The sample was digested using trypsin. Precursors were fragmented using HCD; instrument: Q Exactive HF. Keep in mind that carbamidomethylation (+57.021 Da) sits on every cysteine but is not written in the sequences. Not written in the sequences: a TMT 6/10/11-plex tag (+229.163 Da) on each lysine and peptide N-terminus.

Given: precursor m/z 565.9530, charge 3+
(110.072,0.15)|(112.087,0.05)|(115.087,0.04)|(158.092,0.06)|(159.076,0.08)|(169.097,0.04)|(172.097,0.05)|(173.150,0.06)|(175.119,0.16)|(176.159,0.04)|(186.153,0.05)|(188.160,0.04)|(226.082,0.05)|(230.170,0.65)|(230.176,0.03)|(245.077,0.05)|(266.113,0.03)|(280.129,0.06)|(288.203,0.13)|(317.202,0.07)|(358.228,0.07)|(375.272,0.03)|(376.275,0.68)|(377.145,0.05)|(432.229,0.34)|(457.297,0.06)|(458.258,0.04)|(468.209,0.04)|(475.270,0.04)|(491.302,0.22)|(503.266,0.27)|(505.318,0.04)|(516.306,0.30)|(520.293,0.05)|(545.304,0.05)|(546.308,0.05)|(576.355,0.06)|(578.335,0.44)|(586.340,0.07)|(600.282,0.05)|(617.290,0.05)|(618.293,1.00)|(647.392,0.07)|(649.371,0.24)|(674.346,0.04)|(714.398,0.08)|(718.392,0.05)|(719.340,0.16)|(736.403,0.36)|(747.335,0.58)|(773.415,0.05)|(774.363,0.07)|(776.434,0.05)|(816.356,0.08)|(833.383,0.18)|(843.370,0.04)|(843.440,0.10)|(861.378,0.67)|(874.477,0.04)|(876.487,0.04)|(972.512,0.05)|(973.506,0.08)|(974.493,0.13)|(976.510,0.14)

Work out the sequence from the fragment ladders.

The precursor's neutral mass is 1694.837 Da, given m/z 565.9530 and charge 3+.

Stepping through the y ions from the C-terminus, beginning from water plus a proton (19.018):
y1 376.275: +357.257 = K(+229.16)
y2 491.302: +115.027 = D
y3 578.335: +87.033 = S
y4 649.371: +71.036 = A
y5 736.403: +87.032 = S
MH+ exceeds the last y ion by 959.44, corresponding to an unassigned stretch

b-ion series, N-terminus onward, starting at 1.007 (a proton):
b1 317.202: +316.195 = S with the terminal +229.16
b2 432.229: +115.027 = D
b3 503.266: +71.037 = A
b4 618.293: +115.027 = D
b5 747.335: +129.042 = E
b6 861.378: +114.043 = N

The complement of y 736.403 lies 99.07 from b 861.378: V

Answer: the peptide is SDADENVSASDK, with calculated mass 1694.836 Da.

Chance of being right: 99%
Assigned peaks:
* 159.08 = int(SA)
* 230.17 = cleaved tag
* 245.08 = int(DE)
* 317.20 = b1
* 376.28 = y1
* 432.23 = b2
* 491.30 = y2
* 503.27 = b3
* 578.34 = y3
* 600.28 = b4-H2O
* 618.29 = b4
* 649.37 = y4
* 718.39 = y5-H2O
* 719.34 = a5
* 736.40 = y5
* 747.34 = b5
* 833.38 = a6
* 843.37 = b6-H2O
* 861.38 = b6